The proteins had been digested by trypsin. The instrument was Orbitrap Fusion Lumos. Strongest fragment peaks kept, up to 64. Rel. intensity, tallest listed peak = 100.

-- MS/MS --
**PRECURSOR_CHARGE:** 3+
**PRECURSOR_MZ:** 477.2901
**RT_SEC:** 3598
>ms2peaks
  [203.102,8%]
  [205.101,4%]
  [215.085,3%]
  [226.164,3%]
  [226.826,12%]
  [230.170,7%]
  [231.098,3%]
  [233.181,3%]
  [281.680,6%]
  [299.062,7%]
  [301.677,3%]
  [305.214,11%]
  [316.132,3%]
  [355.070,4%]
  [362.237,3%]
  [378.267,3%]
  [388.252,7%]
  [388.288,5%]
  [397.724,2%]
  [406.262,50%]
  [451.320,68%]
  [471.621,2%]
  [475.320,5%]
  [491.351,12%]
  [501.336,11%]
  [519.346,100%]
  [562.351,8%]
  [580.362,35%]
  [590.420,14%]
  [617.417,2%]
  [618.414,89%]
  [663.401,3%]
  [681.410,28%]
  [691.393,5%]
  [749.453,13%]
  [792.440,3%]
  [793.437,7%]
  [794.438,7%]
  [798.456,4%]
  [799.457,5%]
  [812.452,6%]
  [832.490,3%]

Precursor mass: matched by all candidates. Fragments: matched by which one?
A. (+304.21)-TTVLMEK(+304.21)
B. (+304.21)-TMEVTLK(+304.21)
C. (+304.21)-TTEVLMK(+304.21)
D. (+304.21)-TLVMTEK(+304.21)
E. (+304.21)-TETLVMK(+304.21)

Chosen: D ((+304.21)-TLVMTEK(+304.21)). Matches (b and y ions) = 4 for A, 3 for B, 3 for C, 9 for D and 3 for E.

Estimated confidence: 99%
Fragment matches: b2 at 519.346, b3 at 618.414, y1 at 451.320, b1 at 406.262, y2 at 580.362, y3 at 681.410, a3 at 590.420, b4 at 749.453, a2 at 491.351, cleaved tag at 305.214, b2-H2O at 501.336, TE-CO internal at 203.102, y2-H2O at 562.351, y4-H2O at 794.438, y4 at 812.452, y2-H2O^2 at 281.680, a1 at 378.267, TE internal at 231.098, b5-H2O at 832.490, y1^2 at 226.164, y3-H2O at 663.401, y4-H2O^2 at 397.724